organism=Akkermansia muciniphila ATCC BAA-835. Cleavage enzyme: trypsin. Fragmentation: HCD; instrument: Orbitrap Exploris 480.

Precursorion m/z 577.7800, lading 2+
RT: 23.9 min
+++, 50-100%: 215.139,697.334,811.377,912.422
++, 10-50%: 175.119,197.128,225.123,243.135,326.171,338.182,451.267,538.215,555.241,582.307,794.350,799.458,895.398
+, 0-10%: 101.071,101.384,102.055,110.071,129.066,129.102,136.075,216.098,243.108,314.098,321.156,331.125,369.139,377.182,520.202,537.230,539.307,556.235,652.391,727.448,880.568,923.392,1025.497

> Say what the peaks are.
{"y1 +R": 175.119, "y2 +Y": 338.182, "y3 +I": 451.267, "y4 +M": 582.307, "y5 +D": 697.334, "y6 +N": 811.377, "y7 +T": 912.422, "b2 +EL": 243.135, "y2-NH3": 321.156, "y6-NH3": 794.350, "y7-NH3": 895.398, "b2-H2O": 225.123, "b3-H2O": 326.171, "b5-H2O": 555.241, "a1": 102.055, "a2": 215.139, "TN internal": 216.098, "TND internal": 331.125, "imm(Y)": 136.075}

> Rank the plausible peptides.
ELTNDMIYR
Conf.: confident
Alternative assignments: -

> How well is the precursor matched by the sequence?
The calculated m/z is 577.7792, so the error is +1.5 ppm.

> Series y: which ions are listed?
y1, y2, y3, y4, y5, y6 and y7.

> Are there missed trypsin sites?
None were missed.

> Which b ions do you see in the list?
b2.